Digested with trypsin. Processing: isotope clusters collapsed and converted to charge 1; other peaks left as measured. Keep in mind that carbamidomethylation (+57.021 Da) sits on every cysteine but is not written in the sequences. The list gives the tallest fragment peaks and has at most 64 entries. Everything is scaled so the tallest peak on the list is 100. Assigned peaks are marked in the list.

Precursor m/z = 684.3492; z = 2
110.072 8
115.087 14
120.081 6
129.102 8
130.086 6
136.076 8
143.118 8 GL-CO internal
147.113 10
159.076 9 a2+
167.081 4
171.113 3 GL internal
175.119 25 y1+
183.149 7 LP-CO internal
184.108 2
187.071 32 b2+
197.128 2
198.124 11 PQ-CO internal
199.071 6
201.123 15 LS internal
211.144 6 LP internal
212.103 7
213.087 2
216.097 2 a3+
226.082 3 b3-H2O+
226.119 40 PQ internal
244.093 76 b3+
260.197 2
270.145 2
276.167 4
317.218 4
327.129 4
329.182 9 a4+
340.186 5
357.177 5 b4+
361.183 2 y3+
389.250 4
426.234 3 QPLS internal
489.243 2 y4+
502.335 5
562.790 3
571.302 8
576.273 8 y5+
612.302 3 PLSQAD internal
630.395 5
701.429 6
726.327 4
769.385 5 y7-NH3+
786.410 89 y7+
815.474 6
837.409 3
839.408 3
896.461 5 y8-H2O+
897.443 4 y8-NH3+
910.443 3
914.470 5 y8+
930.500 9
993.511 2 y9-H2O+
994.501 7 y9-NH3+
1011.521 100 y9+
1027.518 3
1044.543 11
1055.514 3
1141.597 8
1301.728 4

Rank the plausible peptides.
1) DAGLPQPLSQADR, probability 99%

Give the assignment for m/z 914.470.
For m/z 914.470, the assignment is y8+: the last 8 residues (QPLSQADR), charge 1+.

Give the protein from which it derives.
Peroxisomal targeting signal 1 receptor (LOC118267120, A0A9R0EIZ4, Spodoptera frugiperda), residues 27 to 39.

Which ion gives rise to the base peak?
The ion y9+ accounts for m/z 1011.521: the last 9 residues (PQPLSQADR), charge 1+.

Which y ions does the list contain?
y1, y3, y4, y5, y7, y8 and y9.